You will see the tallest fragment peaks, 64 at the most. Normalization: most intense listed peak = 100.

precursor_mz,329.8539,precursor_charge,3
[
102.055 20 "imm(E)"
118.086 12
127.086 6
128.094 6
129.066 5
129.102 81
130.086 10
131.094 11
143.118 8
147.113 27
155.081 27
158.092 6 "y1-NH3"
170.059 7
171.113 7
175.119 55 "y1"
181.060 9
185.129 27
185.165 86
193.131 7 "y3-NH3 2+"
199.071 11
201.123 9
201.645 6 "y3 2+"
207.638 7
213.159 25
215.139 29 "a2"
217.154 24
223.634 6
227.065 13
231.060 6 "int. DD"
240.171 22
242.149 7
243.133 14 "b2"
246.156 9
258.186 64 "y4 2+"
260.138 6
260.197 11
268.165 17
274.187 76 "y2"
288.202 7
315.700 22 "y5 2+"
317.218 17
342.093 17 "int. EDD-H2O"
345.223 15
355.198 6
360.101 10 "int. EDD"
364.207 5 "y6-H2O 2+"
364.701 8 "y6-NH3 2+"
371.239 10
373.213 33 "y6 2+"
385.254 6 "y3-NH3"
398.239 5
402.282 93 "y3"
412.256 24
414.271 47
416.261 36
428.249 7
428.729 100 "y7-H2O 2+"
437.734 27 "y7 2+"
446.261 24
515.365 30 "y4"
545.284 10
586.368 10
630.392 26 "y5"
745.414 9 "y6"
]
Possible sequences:
* LEDDLKVR, probability 99%
Modifications: none; Chemical formula: C42H74N12O15; Theoretical neutral mass: 986.5397 Da; Precursor error: +0.2 ppm; Explained intensity: 48%; Neutral mass: 986.540 Da; Stretches of unproven order: none

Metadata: The biological material was derived from Marchantia polymorpha. The sample: run type: fraction series; material: thallus with rhizoids; pooled conditions: Tak-1, Tak-2, Mpfer-1, Mpmri-1; extract: strong cation exchange fractionation; fraction: SCX fraction 7. The enzyme used for digestion was trypsin. Instrument: Q Exactive Plus, HCD.